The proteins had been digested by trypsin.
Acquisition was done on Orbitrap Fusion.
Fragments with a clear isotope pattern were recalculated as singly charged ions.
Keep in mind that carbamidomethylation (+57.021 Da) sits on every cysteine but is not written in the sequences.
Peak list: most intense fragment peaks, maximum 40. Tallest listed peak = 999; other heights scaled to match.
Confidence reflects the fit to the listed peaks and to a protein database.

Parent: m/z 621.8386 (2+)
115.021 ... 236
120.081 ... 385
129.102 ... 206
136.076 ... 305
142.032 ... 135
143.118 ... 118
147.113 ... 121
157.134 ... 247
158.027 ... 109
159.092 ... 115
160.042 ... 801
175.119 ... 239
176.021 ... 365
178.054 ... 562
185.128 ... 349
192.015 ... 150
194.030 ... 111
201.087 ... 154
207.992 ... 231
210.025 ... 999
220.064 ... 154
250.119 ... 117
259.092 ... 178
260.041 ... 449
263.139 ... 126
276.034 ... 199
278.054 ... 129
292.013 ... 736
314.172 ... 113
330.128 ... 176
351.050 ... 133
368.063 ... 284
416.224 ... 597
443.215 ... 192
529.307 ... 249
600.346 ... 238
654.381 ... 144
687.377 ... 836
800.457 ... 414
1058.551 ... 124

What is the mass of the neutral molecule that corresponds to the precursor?
Taking the proton mass 1.00728 off the m/z and then multiplying by 2 gives 1241.663 Da.

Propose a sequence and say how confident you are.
{"IAEELSALPSGR": "almost certain, 99%"}

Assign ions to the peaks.
m/z 157.13: a2
m/z 175.12: y1
m/z 185.13: b2
m/z 314.17: b3
m/z 330.13: int AEE
m/z 416.22: y4
m/z 443.22: b4
m/z 529.31: y5
m/z 600.35: y6
m/z 687.38: y7
m/z 800.46: y8
m/z 1058.55: y10

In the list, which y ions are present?
y1, y4, y5, y6, y7, y8 and y10.

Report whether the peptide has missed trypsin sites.
Missed cleavages: none.

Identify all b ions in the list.
b2, b3 and b4.

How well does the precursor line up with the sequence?
Since the calculated m/z is 621.8381, the error works out to +0.9 ppm.